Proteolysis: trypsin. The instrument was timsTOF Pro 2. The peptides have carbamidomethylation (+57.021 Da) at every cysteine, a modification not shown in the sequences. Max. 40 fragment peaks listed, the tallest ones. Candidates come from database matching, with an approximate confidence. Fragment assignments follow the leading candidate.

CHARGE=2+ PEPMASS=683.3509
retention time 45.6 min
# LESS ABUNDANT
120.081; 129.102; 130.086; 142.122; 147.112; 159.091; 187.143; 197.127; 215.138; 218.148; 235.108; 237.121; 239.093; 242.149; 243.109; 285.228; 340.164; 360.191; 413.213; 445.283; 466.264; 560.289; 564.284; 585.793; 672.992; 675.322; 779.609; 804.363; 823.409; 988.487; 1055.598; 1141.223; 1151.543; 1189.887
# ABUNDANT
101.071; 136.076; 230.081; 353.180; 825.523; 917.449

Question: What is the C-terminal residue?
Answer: It is lysine (K).

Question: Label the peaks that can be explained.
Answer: y1 (147.112) | y4 (445.283) | y5 (560.289) | y6 (675.322) | y7 (804.363) | y8 (917.449) | y9 (988.487) | y10 (1151.543) | b2 (215.138) | y1-H2O (129.102) | y1-NH3 (130.086) | b2-H2O (197.127) | b3-H2O (360.191) | a2 (187.143) | Imm-Q (101.071) | Imm-Y (136.076)

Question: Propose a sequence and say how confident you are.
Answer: ITYALEDDGQIK [99%]

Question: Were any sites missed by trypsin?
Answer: None.